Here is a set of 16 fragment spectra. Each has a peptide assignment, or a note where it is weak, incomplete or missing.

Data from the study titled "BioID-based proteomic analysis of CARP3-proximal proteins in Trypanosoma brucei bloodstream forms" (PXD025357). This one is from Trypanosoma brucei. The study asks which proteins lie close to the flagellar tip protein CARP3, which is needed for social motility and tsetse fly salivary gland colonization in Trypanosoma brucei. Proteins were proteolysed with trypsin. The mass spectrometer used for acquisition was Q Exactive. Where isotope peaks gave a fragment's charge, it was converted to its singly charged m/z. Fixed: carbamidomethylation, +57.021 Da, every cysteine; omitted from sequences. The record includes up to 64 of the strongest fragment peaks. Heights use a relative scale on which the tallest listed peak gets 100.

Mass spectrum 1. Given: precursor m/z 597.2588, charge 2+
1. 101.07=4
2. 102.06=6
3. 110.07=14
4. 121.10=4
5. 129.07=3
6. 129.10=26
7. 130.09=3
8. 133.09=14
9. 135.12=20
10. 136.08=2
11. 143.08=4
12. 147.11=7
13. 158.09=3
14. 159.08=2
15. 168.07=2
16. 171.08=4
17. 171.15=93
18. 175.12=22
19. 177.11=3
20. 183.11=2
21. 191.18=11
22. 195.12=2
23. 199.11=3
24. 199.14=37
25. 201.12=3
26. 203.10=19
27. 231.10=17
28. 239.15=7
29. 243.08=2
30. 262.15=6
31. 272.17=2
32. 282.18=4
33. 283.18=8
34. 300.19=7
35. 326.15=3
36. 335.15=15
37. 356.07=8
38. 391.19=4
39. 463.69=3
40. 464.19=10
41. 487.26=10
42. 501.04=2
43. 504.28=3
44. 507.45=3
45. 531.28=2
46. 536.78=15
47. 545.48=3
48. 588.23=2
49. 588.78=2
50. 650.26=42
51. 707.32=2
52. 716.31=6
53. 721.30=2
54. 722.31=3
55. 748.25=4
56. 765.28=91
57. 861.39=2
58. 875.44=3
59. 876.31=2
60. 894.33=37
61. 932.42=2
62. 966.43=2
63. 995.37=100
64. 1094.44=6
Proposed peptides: unknown
Observed mass: 1192.503 Da

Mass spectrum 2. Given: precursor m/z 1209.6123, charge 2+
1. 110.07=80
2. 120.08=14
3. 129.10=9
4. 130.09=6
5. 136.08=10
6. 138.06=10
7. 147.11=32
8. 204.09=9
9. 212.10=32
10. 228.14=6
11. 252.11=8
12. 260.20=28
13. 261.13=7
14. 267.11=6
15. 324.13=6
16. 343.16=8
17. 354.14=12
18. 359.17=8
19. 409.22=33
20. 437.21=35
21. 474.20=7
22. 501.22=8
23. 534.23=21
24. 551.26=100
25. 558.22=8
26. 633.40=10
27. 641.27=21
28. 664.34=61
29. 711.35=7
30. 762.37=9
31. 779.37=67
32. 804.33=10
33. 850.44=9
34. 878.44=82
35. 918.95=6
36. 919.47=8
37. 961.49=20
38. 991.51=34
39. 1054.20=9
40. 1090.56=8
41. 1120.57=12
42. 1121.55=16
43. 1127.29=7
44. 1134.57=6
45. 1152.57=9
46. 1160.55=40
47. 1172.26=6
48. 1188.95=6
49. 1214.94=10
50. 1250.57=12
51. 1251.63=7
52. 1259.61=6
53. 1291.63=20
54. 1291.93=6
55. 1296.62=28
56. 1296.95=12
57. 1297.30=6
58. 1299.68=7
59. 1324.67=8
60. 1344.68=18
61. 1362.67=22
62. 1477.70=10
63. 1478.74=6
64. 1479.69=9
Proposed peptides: no confident match
Observed mass: 2417.210 Da

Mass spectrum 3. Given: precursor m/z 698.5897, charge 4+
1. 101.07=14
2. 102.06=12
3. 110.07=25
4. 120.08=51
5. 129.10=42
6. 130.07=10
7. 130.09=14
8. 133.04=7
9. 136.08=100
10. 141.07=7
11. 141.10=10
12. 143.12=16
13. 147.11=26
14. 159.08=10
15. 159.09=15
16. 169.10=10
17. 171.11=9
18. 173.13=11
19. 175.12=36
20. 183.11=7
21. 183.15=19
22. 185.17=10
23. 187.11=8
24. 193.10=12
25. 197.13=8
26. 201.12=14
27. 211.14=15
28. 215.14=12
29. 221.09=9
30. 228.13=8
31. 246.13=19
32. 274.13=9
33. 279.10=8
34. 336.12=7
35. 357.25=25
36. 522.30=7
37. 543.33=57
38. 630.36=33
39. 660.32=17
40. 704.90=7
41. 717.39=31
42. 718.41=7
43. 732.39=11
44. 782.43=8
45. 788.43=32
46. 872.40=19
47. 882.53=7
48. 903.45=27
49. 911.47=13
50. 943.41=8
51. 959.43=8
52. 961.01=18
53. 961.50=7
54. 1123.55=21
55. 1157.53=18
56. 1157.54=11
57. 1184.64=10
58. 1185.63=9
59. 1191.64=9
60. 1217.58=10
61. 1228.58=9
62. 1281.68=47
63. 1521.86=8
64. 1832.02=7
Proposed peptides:
1) ELFQHCQPPLVDVAPTSPDHNFSR - 0.80
2) something else - 0.20
Observed mass: 2790.330 Da
Ion assignments:
1. 101.07=14 <imm(Q)>
2. 102.06=12 <a1>
3. 110.07=25 <imm(H)>
4. 120.08=51 <imm(F)>
5. 129.10=42 <unknown>
6. 130.07=10 <unknown>
7. 130.09=14 <unknown>
8. 133.04=7 <imm(C(cam))>
9. 136.08=100 <unknown>
10. 141.07=7 <unknown>
11. 141.10=10 <unknown>
12. 143.12=16 <unknown>
13. 147.11=26 <unknown>
14. 159.08=10 <unknown>
15. 159.09=15 <unknown>
16. 169.10=10 <unknown>
17. 171.11=9 <unknown>
18. 173.13=11 <unknown>
19. 175.12=36 <y1>
20. 183.11=7 <unknown>
21. 183.15=19 <unknown>
22. 185.17=10 <unknown>
23. 187.11=8 <unknown>
24. 193.10=12 <unknown>
25. 197.13=8 <unknown>
26. 201.12=14 <unknown>
27. 211.14=15 <unknown>
28. 215.14=12 <a2>
29. 221.09=9 <unknown>
30. 228.13=8 <unknown>
31. 246.13=19 <unknown>
32. 274.13=9 <unknown>
33. 279.10=8 <unknown>
34. 336.12=7 <unknown>
35. 357.25=25 <unknown>
36. 522.30=7 <unknown>
37. 543.33=57 <unknown>
38. 630.36=33 <unknown>
39. 660.32=17 <y5>
40. 704.90=7 <unknown>
41. 717.39=31 <unknown>
42. 718.41=7 <unknown>
43. 732.39=11 <unknown>
44. 782.43=8 <unknown>
45. 788.43=32 <unknown>
46. 872.40=19 <y7>
47. 882.53=7 <unknown>
48. 903.45=27 <unknown>
49. 911.47=13 <unknown>
50. 943.41=8 <b7>
51. 959.43=8 <y8>
52. 961.01=18 <unknown>
53. 961.50=7 <unknown>
54. 1123.55=21 <unknown>
55. 1157.53=18 <unknown>
56. 1157.54=11 <y10>
57. 1184.64=10 <unknown>
58. 1185.63=9 <unknown>
59. 1191.64=9 <unknown>
60. 1217.58=10 <unknown>
61. 1228.58=9 <y11>
62. 1281.68=47 <unknown>
63. 1521.86=8 <unknown>
64. 1832.02=7 <unknown>

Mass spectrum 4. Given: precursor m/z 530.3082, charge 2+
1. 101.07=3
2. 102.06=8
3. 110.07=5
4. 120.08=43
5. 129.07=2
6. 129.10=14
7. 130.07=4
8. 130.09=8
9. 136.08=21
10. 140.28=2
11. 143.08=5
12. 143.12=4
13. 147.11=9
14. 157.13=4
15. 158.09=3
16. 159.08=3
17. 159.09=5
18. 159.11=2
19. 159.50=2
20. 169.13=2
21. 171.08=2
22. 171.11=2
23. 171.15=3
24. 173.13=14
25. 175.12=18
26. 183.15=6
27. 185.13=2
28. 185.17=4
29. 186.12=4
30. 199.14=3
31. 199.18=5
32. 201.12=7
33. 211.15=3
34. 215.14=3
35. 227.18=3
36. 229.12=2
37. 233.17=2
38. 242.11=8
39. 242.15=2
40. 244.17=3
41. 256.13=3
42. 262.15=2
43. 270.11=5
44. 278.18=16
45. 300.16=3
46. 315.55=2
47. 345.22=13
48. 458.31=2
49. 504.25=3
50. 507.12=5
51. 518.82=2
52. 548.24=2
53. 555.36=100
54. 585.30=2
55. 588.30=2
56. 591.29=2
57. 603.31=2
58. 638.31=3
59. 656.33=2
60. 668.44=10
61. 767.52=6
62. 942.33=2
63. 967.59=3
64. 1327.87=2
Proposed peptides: no confident match
Observed mass: 1058.602 Da

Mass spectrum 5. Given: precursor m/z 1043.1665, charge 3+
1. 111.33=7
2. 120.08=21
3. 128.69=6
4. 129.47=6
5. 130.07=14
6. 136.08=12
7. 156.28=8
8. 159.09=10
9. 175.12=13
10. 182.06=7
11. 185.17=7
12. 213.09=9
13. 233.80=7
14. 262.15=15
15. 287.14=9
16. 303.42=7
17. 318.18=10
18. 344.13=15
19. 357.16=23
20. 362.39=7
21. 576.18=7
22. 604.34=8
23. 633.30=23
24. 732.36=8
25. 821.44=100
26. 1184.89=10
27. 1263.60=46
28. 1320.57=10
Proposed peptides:
1) GFLASGVPCVITSQWCTPDMVPAMLFSR - 0.60
2) something else - 0.40
Observed mass: 3126.478 Da
Ion assignments:
1. 111.33=7 <unknown>
2. 120.08=21 <imm(F)>
3. 128.69=6 <unknown>
4. 129.47=6 <unknown>
5. 130.07=14 <unknown>
6. 136.08=12 <unknown>
7. 156.28=8 <unknown>
8. 159.09=10 <imm(W)>
9. 175.12=13 <y1>
10. 182.06=7 <unknown>
11. 185.17=7 <unknown>
12. 213.09=9 <int(PD)>
13. 233.80=7 <unknown>
14. 262.15=15 <y2>
15. 287.14=9 <unknown>
16. 303.42=7 <unknown>
17. 318.18=10 <b3>
18. 344.13=15 <int(PDM)>
19. 357.16=23 <int(VPC)>
20. 362.39=7 <unknown>
21. 576.18=7 <unknown>
22. 604.34=8 <unknown>
23. 633.30=23 <unknown>
24. 732.36=8 <unknown>
25. 821.44=100 <y7>
26. 1184.89=10 <unknown>
27. 1263.60=46 <unknown>
28. 1320.57=10 <unknown>

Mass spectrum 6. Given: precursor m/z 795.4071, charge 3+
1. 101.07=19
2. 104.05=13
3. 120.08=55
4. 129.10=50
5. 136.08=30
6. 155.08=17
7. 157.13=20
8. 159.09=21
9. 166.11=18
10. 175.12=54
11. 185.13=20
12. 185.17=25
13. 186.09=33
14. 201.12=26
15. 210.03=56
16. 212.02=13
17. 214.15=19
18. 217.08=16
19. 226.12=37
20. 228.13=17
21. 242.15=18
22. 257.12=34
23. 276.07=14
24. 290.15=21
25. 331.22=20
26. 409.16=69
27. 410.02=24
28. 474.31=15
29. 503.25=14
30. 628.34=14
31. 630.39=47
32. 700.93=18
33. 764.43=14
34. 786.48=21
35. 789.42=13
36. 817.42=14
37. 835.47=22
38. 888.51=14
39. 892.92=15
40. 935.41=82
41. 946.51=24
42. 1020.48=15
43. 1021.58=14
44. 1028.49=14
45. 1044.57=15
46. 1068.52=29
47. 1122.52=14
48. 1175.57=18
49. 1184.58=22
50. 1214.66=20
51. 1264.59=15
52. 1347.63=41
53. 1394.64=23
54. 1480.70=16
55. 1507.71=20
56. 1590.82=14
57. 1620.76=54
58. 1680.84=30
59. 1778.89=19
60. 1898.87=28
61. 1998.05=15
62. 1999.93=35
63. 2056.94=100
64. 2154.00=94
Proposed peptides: unknown
Observed mass: 2383.199 Da

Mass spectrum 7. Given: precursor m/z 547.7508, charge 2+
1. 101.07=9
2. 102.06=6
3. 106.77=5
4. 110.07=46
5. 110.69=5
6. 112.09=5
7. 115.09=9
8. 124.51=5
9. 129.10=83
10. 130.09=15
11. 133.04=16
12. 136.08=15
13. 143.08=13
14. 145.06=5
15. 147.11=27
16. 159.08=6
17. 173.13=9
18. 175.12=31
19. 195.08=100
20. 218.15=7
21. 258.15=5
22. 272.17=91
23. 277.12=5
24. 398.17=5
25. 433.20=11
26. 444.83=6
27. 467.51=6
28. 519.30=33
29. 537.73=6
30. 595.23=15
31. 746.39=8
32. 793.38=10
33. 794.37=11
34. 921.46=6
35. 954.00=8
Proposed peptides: no reliable match
Observed mass: 1093.487 Da

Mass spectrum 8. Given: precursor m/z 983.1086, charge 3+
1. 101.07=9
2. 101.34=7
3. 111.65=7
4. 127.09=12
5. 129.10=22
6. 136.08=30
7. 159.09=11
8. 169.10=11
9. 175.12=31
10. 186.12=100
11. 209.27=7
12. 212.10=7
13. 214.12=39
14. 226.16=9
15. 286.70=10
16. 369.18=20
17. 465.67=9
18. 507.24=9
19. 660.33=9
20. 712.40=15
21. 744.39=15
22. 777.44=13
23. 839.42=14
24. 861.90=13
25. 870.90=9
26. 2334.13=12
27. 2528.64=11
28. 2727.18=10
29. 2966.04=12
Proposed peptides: unknown
Observed mass: 2946.304 Da

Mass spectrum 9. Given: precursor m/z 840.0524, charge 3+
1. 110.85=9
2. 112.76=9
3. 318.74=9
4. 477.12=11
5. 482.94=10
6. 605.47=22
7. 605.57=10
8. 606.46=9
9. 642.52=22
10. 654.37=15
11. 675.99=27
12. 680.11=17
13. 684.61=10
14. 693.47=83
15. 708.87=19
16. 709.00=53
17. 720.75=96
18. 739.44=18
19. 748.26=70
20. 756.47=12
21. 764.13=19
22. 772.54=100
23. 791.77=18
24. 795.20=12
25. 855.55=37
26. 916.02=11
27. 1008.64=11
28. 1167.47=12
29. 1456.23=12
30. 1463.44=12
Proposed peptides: unassigned
Observed mass: 2517.135 Da

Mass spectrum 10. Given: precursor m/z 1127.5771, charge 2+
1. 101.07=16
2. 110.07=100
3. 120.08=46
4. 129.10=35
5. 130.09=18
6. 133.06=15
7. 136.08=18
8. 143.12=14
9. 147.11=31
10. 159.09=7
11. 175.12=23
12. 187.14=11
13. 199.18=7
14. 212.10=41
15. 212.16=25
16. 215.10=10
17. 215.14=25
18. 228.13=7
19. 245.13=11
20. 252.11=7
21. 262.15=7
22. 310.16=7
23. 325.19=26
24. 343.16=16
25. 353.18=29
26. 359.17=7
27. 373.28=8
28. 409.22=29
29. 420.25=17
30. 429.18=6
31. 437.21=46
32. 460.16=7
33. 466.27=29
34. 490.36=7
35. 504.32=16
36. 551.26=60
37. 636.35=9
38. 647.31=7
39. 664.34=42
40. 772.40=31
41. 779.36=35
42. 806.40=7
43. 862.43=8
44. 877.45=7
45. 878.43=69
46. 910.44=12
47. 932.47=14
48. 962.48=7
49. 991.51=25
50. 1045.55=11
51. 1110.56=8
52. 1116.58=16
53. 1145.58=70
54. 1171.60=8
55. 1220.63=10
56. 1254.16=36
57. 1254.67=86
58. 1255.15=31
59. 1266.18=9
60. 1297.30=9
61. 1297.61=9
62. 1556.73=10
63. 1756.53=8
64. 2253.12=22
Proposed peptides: unassigned
Observed mass: 2253.140 Da

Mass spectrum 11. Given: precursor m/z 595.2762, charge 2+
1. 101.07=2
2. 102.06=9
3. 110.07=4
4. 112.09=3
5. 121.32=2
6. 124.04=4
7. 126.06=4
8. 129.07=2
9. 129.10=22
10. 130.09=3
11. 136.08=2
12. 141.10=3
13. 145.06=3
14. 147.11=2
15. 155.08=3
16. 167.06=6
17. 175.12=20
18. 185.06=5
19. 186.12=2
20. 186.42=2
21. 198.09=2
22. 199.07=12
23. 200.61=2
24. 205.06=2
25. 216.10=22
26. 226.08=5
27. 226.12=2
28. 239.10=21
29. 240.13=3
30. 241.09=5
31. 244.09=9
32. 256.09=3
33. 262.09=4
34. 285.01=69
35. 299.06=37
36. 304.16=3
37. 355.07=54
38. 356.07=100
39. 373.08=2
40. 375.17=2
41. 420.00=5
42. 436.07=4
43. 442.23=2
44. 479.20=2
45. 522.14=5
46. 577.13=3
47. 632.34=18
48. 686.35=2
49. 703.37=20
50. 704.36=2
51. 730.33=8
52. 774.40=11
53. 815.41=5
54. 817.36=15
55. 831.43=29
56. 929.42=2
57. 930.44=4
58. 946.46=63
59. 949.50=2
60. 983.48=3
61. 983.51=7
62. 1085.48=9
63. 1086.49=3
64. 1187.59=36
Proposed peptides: not identified
Observed mass: 1188.538 Da

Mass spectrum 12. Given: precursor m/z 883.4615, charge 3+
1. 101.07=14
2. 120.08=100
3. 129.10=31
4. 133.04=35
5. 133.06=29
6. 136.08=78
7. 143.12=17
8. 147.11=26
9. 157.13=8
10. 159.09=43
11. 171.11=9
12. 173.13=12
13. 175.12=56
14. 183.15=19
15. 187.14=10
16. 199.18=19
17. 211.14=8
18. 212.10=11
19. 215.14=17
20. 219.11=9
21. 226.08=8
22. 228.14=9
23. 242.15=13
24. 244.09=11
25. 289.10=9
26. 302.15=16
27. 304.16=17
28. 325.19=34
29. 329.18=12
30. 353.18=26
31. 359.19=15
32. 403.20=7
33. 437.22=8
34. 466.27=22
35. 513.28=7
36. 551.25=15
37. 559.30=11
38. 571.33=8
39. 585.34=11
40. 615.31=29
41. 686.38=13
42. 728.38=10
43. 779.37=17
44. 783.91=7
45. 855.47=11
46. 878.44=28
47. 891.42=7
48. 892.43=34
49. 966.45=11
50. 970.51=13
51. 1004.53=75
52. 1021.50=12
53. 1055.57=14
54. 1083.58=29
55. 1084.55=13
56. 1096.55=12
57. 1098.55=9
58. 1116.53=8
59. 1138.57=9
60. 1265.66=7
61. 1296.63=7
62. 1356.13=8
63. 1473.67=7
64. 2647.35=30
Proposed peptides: not identified
Observed mass: 2647.363 Da

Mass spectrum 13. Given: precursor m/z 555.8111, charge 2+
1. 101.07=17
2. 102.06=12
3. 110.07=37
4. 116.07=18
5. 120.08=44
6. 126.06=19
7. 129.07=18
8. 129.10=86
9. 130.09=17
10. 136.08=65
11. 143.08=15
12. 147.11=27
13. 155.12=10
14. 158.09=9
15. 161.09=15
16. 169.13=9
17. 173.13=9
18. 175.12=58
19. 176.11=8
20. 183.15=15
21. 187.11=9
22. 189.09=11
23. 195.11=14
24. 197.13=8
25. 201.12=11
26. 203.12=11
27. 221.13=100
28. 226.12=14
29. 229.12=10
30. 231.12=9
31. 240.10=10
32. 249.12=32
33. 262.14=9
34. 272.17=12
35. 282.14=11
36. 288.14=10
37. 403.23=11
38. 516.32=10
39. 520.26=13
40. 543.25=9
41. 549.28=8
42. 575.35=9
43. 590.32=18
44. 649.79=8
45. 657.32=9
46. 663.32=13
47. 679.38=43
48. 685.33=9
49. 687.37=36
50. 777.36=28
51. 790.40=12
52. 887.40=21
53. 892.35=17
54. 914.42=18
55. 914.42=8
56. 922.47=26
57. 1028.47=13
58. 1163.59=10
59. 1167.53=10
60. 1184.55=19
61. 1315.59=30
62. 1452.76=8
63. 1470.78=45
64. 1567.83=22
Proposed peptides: unassigned
Observed mass: 1109.608 Da

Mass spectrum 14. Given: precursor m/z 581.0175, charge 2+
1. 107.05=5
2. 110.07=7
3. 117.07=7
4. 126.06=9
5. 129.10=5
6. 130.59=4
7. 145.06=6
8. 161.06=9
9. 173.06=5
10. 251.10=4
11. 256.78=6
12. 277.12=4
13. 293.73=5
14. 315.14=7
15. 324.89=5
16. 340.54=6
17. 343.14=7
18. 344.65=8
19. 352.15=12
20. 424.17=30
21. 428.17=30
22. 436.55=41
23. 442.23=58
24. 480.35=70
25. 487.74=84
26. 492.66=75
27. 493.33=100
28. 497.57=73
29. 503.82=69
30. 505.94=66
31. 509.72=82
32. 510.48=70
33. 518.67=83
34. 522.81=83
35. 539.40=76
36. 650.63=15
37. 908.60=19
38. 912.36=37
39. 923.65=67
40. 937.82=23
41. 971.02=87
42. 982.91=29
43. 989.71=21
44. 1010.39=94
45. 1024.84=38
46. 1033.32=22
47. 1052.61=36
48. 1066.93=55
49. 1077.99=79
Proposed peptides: not identified
Observed mass: 1160.020 Da

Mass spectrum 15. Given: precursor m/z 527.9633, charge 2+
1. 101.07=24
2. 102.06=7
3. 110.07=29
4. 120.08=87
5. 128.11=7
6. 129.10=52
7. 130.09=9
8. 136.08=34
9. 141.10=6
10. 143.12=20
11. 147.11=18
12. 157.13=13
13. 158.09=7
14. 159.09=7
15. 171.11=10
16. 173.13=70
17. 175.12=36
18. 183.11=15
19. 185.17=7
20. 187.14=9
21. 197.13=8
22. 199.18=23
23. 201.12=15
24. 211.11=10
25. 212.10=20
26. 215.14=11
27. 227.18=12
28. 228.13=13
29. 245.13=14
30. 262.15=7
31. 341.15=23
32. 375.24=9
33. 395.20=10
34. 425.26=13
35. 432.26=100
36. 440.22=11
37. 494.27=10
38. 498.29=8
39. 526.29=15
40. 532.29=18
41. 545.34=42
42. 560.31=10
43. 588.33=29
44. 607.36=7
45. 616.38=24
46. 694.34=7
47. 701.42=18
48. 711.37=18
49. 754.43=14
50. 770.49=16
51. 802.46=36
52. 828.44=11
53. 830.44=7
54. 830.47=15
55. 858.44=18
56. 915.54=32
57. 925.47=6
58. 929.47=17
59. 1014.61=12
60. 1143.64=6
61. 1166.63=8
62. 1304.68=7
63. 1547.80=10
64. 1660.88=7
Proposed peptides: no peptide assigned
Observed mass: 1053.912 Da

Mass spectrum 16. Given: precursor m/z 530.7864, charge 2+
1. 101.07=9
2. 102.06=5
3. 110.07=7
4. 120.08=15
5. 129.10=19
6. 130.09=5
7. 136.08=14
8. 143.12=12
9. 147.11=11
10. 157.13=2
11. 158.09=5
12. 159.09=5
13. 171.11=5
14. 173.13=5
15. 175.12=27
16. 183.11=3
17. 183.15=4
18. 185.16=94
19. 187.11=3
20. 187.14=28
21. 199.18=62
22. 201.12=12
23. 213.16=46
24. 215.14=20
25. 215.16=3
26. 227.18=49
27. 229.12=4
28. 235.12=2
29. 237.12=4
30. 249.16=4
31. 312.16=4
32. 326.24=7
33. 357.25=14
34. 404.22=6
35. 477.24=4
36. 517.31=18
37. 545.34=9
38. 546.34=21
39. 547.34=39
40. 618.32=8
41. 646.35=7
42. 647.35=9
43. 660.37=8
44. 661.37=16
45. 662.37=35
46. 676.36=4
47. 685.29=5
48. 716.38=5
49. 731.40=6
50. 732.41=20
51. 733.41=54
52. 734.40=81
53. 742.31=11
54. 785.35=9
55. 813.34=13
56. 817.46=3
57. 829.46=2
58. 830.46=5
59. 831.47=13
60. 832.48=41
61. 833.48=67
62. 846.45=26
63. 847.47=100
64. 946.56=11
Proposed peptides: unassigned
Observed mass: 1059.558 Da